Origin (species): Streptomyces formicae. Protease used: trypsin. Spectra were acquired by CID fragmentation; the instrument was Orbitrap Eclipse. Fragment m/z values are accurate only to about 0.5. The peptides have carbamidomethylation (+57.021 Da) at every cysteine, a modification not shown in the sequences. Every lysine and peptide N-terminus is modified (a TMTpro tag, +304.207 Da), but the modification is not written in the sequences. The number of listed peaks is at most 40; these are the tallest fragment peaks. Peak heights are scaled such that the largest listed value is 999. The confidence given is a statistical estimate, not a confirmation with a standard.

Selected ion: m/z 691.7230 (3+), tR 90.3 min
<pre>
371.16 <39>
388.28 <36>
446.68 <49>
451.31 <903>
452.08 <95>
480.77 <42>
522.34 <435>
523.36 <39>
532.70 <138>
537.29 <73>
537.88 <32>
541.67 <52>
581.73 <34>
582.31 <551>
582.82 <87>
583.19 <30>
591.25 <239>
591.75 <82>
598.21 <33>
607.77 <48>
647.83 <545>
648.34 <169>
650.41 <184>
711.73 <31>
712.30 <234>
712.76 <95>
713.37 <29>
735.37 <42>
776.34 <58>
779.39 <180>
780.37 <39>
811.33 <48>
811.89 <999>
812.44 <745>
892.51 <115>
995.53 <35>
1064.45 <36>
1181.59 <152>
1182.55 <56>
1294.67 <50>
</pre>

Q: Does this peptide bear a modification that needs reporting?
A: No, none.

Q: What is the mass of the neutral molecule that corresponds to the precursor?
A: Using (m/z − 1.00728) × 3, the mass is 2072.147 Da.

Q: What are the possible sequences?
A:
1. FSPVMESVIEQAK: 0.99

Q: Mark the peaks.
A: 451.31: y1 | 522.34: y2 | 650.41: y3 | 779.39: y4 | 892.51: y5 | 446.68: y5++ | 811.33: y12++ | 735.37: b4 | 995.53: b6 | 541.67: b7++ | 1181.59: b8 | 591.25: b8++ | 1294.67: b9 | 647.83: b9++ | 712.30: b10++ | 776.34: b11++ | 1064.45: b7-H2O | 532.70: b7-H2O++ | 582.31: b8-H2O++ | 523.36: y2 M+1 | 780.37: y4 M+1 | 1182.55: b8 M+1

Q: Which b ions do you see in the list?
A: b4, b6, b7, b8, b9, b10 and b11.

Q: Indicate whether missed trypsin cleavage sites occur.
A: No.

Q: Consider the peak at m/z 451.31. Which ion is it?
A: For m/z 451.31, the assignment is y1: the last residue (K), charge 1+.

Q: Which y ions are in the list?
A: y1, y2, y3, y4, y5 and y12.